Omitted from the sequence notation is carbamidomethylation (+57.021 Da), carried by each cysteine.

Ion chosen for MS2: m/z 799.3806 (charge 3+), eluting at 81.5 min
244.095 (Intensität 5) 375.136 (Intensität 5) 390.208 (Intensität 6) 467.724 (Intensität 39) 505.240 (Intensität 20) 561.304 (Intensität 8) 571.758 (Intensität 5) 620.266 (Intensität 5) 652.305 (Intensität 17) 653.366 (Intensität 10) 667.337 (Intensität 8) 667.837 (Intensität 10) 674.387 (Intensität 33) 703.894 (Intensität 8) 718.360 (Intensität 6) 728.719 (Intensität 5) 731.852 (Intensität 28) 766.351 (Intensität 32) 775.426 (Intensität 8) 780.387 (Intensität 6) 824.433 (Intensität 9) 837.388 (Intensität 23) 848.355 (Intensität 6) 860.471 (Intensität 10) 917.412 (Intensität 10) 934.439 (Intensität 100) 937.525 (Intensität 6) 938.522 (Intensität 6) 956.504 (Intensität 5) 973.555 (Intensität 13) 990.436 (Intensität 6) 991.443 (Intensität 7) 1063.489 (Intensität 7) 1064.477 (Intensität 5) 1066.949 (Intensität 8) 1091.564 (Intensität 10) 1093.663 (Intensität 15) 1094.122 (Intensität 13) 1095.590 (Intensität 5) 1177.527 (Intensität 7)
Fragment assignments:
  390.208 y3 +TNR
  505.240 y4 +D
  652.305 y5 +F
  766.351 y6 +N
  837.388 y7 +A
  934.439 y8 +P
  467.724 y8^2+
  1063.489 y9 +E
  1177.527 y10 +N
  561.304 b5
  674.387 b6 +I
  860.471 b7 +W
  973.555 b8 +I
  667.337 b11^2+ +DMN
  731.852 b12^2+ +E
  780.387 b13^2+ +P
  917.412 y8-NH3
  244.095 int NE
  375.136 int MNE
  667.837 b11^2+ isotope
Matches: {"IKFDGIWIDMNEPANFDTNR": "secure"}
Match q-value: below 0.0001
Measured neutral mass: 2395.120 Da
Order not fixed by the main ion series: I1-G5, D9-M10, T18-R20

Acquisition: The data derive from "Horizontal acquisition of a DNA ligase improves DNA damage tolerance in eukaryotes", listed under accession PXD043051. The sample was sourced from Adineta vaga. The proteins were cleaved with trypsin. The peptides were measured on timsTOF Pro.